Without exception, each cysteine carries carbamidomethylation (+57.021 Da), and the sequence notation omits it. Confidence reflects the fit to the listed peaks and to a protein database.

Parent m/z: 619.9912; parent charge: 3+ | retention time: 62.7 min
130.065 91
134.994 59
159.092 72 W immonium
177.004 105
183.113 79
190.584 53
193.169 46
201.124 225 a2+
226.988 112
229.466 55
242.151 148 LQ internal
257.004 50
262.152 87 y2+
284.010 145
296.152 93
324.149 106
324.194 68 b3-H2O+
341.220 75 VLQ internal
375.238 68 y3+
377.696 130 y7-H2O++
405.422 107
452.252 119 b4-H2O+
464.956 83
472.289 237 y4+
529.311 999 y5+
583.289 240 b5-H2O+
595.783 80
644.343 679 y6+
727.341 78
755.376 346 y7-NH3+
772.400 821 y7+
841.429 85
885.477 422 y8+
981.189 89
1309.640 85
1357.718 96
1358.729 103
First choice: EVLQMWSVLQDGPISR (fairly confident)
PTMs: none
Elemental formula: C82H132N22O25S
Monoisotopic mass: 1856.9455 Da
Precursor error: +3.4 ppm
Share of listed intensity explained: 72%
Protein match: KICSTOR complex protein kaptin (KPTN, Q9Y664)
Residues: 237-252
Species: Homo sapiens
Observed mass: 1856.952 Da
Stretches of unproven order: E1-V8, S15-R16

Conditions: The biological material was derived from Homo sapiens. The protein sample was treated with trypsin for digestion. Which fragmentation method? HCD.